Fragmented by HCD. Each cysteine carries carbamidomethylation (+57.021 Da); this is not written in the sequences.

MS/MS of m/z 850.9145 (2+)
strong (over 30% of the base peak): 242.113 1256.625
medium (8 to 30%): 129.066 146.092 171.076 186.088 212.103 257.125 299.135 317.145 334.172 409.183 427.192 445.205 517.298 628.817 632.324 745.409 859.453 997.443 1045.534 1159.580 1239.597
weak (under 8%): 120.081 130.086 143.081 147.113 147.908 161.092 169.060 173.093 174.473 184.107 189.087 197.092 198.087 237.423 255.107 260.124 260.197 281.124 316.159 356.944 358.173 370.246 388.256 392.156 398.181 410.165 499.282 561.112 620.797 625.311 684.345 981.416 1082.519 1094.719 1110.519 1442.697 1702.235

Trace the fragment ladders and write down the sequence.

For the precursor at m/z 850.9145 in charge state 2+, the neutral mass is 1699.814 Da.

The y ladder begins at 19.018 (water plus a proton) and is read from the C-terminus:
y1 147.113: +128.095 = K
y2 260.197: +113.084 = L/I
y3 388.256: +128.059 = Q
y4 517.298: +129.042 = E
y5 632.324: +115.026 = D
y6 745.409: +113.085 = L/I
y7 859.453: +114.044 = N
y8 1045.534: +186.081 = W
y9 1159.580: +114.046 = N
y10 1256.625: +97.045 = P
Remainder from the last y ion to MH+: 444.20 = a stretch of undetermined residues

The b ions, taken from the N-terminus, build up from a proton (1.007):
b2 189.087: +188.080 = possibly G + M, or S + T
b3 260.124: +71.037 = A
b4 317.145: +57.021 = G
b5 445.205: +128.060 = Q

These singly charged ions give only part of the sequence: (188.080 Da)AGQPNWNLDEQLK. L = Leu or Ile.

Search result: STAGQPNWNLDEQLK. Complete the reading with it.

188.080: ST, 188.080 by calculation
Peptide mass: 1699.817 Da (calculated).

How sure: firm, 99%
Fragment ions:
mz,ion
129.066,int. AG
130.086,y1-NH3
147.113,y1
161.092,a2
171.076,b2-H2O
173.093,int. TA
184.107,int. PN-CO
186.088,int. GQ
189.087,b2
212.103,int. PN
242.113,b3-H2O
257.125,int. AGQ
260.124,b3
260.197,y2
299.135,b4-H2O
317.145,b4
358.173,int. TAGQ
370.246,y3-H2O
388.256,y3
398.181,int. PNW
427.192,b5-H2O
445.205,b5
517.298,y4
625.311,int. PNWNL
628.817,y10^2
632.324,y5
745.409,y6
859.453,y7
1045.534,y8
1159.580,y9
1239.597,y10-NH3
1256.625,y10